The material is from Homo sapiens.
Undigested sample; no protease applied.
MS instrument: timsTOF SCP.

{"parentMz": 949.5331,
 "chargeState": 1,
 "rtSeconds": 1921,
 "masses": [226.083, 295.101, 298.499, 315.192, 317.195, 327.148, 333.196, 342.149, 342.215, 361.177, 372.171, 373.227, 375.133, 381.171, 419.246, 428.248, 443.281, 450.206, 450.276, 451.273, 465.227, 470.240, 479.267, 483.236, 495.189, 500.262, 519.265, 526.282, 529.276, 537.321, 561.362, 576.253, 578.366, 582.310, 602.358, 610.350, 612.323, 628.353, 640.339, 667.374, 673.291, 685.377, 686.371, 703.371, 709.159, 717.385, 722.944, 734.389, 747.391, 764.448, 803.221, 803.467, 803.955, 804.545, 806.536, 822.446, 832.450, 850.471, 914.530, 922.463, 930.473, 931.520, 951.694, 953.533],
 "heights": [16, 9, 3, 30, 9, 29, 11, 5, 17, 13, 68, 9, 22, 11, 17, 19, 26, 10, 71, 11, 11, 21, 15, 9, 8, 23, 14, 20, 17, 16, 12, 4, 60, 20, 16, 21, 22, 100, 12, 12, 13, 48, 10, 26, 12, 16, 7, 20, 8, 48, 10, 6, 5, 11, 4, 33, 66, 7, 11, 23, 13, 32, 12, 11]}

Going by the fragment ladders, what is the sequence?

Neutral precursor mass: 948.526 Da, from m/z 949.5331 at charge 1+.

The y series goes from the C-terminus, and its starting value is water plus a proton (19.018):
y? 450.276: +431.258 = unidentified residues
y? 578.366: +128.090 = K
y? 764.448: +186.082 = W
From the final y ion to the whole peptide (MH+): 185.09 = perhaps A + N, or G + Q (order unknown)

In the b series, reading runs from the N-terminus and begins at a proton (1.007):
b? 372.171: +371.164 = unidentified residues
b? 500.262: +128.091 = K
b? 628.353: +128.091 = K
b? 685.377: +57.024 = G
b? 832.450: +147.073 = F
What is left from the last b ion to MH+ less water: 99.07 = V

Sequence with mass gaps: <gap 185.09>WKKGFV.

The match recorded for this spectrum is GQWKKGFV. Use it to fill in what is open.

The gap of 185.09 is GQ, calculated 185.080.
Total: 948.518 Da calculated, 948.526 Da from the precursor.

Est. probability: 0.99
Identified fragments:
mz,ion
333.196,int KGF
372.171,b3
443.281,int WKK
450.276,y4
451.273,y4 13C
483.236,b4-17
500.262,b4
578.366,y5
610.350,b5-18
628.353,b5
667.374,b6-18
685.377,b6
686.371,b6 13C
764.448,y6
832.450,b7
931.520,precursor-18